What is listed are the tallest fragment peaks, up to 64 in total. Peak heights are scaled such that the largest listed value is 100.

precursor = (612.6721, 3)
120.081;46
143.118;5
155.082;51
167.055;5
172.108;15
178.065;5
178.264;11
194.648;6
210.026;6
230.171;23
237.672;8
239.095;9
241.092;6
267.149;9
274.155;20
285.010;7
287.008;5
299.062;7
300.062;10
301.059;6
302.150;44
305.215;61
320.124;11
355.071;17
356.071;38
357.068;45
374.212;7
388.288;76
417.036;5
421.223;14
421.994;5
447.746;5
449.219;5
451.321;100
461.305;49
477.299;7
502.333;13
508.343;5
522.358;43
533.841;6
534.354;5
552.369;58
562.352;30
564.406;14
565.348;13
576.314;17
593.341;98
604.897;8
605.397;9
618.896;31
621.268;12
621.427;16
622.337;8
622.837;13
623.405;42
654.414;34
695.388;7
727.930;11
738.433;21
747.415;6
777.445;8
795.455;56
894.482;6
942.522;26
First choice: C(cam)K(tmtpro)PGFFGDATK(tmtpro)
Assignment confidence: 99%
Mods: carbamidomethylation on C1, a TMTpro tag on K2 and a TMTpro tag on K11
Mass error: +2.6 ppm
Bonds covered: 8 of 10
Species: Mus musculus
Measured neutral mass: 1834.994 Da
Order taken from the database: C1-K2, P3-G4
Labelled peaks: 451.321 (y1) | 552.369 (y2) | 623.405 (y3) | 738.433 (y4) | 795.455 (y5) | 942.522 (y6) | 622.337 (y9(2+)) | 593.341 (b2) | 747.415 (b4) | 374.212 (b4(2+)) | 894.482 (b5) | 447.746 (b5(2+)) | 534.354 (y2-H2O) | 605.397 (y3-H2O) | 777.445 (y5-H2O) | 576.314 (b2-NH3) | 565.348 (a2) | 302.150 (internal PGF) | 320.124 (internal FGD) | 449.219 (internal PGFF) | 621.268 (internal PGFFGD) | 120.081 (imm F) | 305.215 (whole tag)

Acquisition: The sample originates from Mus musculus. Sample conditions: material: heart. Digest: trypsin. Measured on Orbitrap Fusion Lumos (HCD).